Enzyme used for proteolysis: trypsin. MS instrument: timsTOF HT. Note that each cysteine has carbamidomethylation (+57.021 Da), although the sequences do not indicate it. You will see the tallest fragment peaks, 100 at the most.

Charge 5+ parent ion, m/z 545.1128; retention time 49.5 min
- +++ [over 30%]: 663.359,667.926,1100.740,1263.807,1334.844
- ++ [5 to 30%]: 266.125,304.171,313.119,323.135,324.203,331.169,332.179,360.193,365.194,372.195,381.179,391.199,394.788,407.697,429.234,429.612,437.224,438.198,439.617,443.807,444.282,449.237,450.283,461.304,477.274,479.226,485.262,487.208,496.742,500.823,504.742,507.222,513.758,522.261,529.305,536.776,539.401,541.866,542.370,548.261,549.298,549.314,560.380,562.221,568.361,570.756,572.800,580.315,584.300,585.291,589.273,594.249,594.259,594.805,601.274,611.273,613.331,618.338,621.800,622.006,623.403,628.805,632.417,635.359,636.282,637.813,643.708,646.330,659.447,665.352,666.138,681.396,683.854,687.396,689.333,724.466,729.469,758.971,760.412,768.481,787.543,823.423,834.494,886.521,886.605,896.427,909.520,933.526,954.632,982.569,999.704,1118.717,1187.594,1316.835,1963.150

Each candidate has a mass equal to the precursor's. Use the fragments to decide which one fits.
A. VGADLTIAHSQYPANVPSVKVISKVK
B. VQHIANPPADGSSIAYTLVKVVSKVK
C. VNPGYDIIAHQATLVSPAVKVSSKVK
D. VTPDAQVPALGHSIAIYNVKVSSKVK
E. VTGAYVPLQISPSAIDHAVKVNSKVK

Answer B: VQHIANPPADGSSIAYTLVKVVSKVK.

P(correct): 0.99
What each peak is:
- 1334.84: y12
- 663.36: b6
- 667.93: y12(2+)
- 1263.81: y11
- 1100.74: y10
- 886.61: y8
- 659.45: y6
- 477.27: internal YTLV
- 632.42: y11(2+)
- 787.54: y7
- 1316.84: y12-H2O
- 724.47: y13(2+)
- 646.33: b6-NH3
- 429.23: b8(2+)
- 560.38: y5
- 443.81: y8(2+)
- 522.26: b10(2+)
- 542.37: y5-H2O
- 381.18: internal PPAD
- 628.81: b13-H2O(2+)
- 585.29: b12-H2O(2+)
- 549.31: b5
- 623.40: y11-H2O(2+)
- 513.76: b10-NH3(2+)
- 332.18: b6(2+)
- 760.41: b7
- 365.19: b3
- 438.20: internal PPADG
- 372.20: b7-NH3(2+)
- 541.87: y10-H2O(2+)
- 999.70: y9
- 461.30: y4
- 444.28: y4-NH3
- 266.13: internal QH
- 758.97: y14-H2O(2+)
- 637.81: b13(2+)
- 1187.59: b12